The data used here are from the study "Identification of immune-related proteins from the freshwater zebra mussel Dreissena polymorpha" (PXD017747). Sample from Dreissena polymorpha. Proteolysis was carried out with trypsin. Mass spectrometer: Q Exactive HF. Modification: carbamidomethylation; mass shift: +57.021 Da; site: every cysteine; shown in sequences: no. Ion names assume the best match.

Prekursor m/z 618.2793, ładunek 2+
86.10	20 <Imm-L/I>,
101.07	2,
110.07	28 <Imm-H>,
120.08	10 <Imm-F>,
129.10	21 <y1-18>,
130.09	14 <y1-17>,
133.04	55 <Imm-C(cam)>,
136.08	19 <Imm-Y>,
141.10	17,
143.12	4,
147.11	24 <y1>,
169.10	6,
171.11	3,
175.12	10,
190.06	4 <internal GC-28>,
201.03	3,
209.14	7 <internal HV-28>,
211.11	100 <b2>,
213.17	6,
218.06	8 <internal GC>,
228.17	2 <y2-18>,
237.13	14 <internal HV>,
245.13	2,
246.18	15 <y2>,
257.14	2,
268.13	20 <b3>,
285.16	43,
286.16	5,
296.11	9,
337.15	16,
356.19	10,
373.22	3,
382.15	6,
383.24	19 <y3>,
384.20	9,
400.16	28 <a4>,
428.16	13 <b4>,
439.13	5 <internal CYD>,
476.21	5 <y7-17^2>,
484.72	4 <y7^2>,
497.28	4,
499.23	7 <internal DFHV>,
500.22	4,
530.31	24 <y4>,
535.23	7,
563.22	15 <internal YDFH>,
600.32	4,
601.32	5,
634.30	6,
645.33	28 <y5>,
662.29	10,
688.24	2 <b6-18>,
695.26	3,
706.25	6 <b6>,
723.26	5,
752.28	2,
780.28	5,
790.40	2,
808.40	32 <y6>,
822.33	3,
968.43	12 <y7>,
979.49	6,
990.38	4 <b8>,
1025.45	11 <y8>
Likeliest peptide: ID[Dehydrated]GCYDFHVK
P(correct): 0.90
Alternative assignments: none in contention
Formula: C56H78N14O16S
Theoretical neutral mass: 1234.5441 Da
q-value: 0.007
Observed mass: 1234.544 Da
Order not shown by the fragments: I1-D2